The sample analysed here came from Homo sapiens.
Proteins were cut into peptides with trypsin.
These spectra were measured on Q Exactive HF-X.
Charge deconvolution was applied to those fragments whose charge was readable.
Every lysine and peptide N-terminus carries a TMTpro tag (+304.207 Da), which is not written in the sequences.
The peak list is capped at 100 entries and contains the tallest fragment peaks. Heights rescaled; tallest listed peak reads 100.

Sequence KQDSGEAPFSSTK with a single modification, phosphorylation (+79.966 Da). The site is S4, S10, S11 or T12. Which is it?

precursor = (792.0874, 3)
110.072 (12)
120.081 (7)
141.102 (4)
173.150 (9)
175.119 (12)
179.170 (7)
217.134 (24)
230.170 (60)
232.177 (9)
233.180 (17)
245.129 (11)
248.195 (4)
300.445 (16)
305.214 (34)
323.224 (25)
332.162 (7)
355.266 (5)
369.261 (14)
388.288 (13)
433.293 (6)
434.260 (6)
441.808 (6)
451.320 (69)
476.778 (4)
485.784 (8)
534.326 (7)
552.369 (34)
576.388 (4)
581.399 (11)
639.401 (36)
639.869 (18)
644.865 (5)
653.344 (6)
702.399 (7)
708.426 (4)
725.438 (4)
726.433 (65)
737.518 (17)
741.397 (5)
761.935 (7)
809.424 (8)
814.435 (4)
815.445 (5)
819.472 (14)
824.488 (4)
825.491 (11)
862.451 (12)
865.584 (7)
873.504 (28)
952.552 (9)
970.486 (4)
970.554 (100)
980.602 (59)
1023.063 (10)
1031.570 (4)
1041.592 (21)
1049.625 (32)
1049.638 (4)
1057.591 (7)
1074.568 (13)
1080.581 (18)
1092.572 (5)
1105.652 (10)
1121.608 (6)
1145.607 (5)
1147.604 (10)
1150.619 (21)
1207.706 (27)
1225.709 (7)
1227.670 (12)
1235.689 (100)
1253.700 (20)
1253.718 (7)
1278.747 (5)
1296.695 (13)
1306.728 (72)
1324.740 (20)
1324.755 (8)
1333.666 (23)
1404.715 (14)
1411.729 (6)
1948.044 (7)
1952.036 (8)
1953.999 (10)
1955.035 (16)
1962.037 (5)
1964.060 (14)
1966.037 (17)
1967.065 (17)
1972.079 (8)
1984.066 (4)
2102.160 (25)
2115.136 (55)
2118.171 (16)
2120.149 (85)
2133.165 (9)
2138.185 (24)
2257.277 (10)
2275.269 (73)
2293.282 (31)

It is on S4, making the peptide KQDS[+79.9663]GEAPFSSTK. Looking at y4 at 726.433, y5 at 873.504 and y6 at 970.554, the match is with S4, not with S10. Judged by y3 at 639.401, y4 at 726.433 and y6 at 970.554, the fit is to S4 and not to S11. The ions y3 at 639.401, y4 at 726.433 and y6 at 970.554 fit S4 and not T12.

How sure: near certain, 99%
Annotation: 451.320 = y1, 552.369 = y2, 639.401 = y3, 726.433 = y4, 873.504 = y5, 970.554 = y6, 485.784 = y6 2+, 1041.592 = y7, 737.518 = b1, 369.261 = b1 2+, 865.584 = b2, 433.293 = b2 2+, 980.602 = b3, 1147.604 = b4, 1333.666 = b6, 1404.715 = b7, 708.426 = y4-H2O, 952.552 = y6-H2O, 476.778 = y6-H2O 2+, 1049.625 = b4-H3PO4, 1235.689 = b6-H3PO4, 1306.728 = b7-H3PO4, 702.399 = b8-H3PO4 2+, 217.134 = int PF-CO, 245.129 = int PF, 332.162 = int PFS, 120.081 = immonium F, 305.214 = whole tag